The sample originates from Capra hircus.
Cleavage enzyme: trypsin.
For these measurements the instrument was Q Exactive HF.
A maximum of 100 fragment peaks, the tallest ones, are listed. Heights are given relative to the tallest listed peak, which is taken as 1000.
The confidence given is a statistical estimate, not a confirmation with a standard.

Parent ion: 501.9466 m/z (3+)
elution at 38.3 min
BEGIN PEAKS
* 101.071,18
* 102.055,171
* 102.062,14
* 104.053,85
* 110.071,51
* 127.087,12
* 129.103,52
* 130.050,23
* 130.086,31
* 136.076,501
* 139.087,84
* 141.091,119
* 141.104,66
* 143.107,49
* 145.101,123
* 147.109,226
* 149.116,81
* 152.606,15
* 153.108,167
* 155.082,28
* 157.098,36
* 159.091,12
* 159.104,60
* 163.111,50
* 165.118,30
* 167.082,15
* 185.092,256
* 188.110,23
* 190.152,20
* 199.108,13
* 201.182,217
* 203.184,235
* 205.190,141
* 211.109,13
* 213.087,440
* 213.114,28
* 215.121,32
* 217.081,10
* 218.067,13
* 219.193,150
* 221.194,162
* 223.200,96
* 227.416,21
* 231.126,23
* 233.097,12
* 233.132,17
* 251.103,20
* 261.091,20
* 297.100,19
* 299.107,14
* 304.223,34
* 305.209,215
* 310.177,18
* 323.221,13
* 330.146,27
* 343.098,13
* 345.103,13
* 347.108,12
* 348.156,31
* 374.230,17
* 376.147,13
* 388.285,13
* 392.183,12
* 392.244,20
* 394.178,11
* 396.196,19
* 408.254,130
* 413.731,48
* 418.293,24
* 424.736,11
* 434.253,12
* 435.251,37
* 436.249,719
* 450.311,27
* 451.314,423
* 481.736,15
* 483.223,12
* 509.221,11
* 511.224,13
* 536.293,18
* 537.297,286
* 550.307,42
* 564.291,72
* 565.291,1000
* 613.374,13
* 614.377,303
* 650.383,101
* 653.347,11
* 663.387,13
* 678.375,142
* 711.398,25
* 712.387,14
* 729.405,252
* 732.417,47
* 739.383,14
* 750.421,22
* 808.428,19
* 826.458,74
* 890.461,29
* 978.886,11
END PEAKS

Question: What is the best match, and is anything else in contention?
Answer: [iTRAQ8plex]-MELPDYK[iTRAQ8plex] (prob. 0.99)

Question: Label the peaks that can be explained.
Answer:
m/z 565.291: b(2)+
m/z 436.249: b(1)+
m/z 136.076: immonium Y
m/z 213.087: internal PD
m/z 451.314: y(1)+
m/z 614.377: y(2)+
m/z 537.297: a(2)+
m/z 185.092: internal PD-CO
m/z 729.405: y(3)+
m/z 305.209: tag ion
m/z 102.055: immonium E
m/z 678.375: b(3)+
m/z 408.254: a(1)+
m/z 650.383: a(3)+
m/z 104.053: immonium M
m/z 826.458: y(4)+
m/z 413.731: y(4)++
m/z 890.461: b(5)+
m/z 711.398: y(3)-H2O+
m/z 376.147: internal PDY

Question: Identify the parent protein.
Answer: NADH dehydrogenase [ubiquinone] 1 beta subcomplex subunit 3 (NDUFB3, A0A452FQM9), residues 14 to 20.

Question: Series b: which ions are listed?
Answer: b1, b2, b3 and b5.